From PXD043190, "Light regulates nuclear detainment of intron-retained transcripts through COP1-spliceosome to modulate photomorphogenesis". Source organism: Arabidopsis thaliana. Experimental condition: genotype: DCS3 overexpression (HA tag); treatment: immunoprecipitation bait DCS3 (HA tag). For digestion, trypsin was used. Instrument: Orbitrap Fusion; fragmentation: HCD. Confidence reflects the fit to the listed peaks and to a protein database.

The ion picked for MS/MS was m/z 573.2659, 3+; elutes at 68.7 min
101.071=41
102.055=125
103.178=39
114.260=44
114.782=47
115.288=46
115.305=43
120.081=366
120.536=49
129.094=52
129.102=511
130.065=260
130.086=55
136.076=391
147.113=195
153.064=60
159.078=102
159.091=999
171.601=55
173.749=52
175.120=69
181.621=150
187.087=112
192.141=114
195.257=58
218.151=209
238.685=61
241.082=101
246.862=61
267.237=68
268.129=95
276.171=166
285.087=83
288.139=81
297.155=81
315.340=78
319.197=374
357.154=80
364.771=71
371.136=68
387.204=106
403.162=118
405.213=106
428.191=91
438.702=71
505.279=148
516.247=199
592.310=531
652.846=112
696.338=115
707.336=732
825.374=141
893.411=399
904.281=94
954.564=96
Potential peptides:
1. FKEYQEWDSWTAK: 0.99
Mods: none
Molecular formula: C81H108N18O24
Calculated monoisotopic mass: 1716.7784 Da
Share of listed intensity explained: 66%
Bonds covered: 10 of 12
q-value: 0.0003
Observed mass: 1716.776 Da
Order not fixed by the main ion series: F1-K2, Y4-Q5
Fragment matches: 101.07 is Q immonium | 102.06 is E immonium | 120.08 is F immonium | 129.10 is y1-H2O | 130.09 is y1-NH3 | 136.08 is Y immonium | 147.11 is y1 | 159.09 is W immonium | 218.15 is y2 | 276.17 is b2 | 319.20 is y3 | 387.20 is b3-H2O | 405.21 is b3 | 438.70 is y7-NH3^2+ | 505.28 is y4 | 592.31 is y5 | 696.34 is b5 | 707.34 is y6 | 825.37 is b6 | 893.41 is y7